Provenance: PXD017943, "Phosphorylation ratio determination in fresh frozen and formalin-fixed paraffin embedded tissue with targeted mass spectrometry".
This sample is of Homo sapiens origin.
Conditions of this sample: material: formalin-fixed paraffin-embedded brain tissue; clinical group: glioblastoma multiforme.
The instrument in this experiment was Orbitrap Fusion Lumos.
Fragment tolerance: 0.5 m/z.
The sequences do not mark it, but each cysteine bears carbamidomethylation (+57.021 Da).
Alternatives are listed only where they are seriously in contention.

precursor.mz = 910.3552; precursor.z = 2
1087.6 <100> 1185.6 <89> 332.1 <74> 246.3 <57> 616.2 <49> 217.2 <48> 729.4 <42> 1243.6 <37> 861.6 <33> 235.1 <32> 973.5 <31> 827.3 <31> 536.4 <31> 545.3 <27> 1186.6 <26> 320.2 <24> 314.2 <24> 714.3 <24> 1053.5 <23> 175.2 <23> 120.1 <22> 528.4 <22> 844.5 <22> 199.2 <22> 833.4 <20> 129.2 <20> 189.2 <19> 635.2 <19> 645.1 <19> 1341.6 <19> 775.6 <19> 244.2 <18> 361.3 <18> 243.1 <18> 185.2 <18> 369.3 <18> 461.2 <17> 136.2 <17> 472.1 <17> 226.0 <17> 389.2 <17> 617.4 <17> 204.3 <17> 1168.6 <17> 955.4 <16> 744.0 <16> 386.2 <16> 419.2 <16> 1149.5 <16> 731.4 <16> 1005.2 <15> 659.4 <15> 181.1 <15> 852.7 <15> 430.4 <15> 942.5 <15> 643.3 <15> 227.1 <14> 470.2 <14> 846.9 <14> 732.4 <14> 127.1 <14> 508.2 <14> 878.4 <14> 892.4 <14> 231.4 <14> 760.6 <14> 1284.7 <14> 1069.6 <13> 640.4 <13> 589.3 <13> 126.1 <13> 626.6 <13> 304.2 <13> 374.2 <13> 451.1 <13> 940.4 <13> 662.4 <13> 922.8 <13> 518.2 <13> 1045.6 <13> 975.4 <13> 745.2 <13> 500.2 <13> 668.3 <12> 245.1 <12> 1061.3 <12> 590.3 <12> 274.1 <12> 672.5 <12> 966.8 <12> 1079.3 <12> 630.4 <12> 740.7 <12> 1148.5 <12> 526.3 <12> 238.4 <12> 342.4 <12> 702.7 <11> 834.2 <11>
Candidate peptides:
1) SEDFGVNEDLADS(+79.97)DAR (very strong, 99%)
Modifications: phosphorylation on S13; Chemical formula: C70H107N20O35P; Precursor neutral mass: 1818.696 Da; Order not fixed by the main ion series: S1-E2, N7-E8
Fragment ions:
1087.6  y10-H3PO4
1185.6  y10
332.1  b3
246.3  y2
616.2  y6-H3PO4
217.2  b2
729.4  y7-H3PO4
1243.6  y12-H3PO4
861.6  precursor-H3PO4^2
973.5  y9-H3PO4
827.3  y7
536.4  b5 or y9^2
545.3  y5-H3PO4
314.2  b3-H2O
714.3  y6
175.2  y1
120.1  imm(F)
528.4  y4
844.5  y8-H3PO4
199.2  b2-H2O
189.2  a2
635.2  b6
1341.6  y12
361.3  y3
461.2  b4-H2O
731.4  b7-H2O
430.4  y4-H3PO4
942.5  y8
643.3  y5
878.4  b8
1284.7  y11
304.2  a3
518.2  b5-H2O
975.4  b9-H2O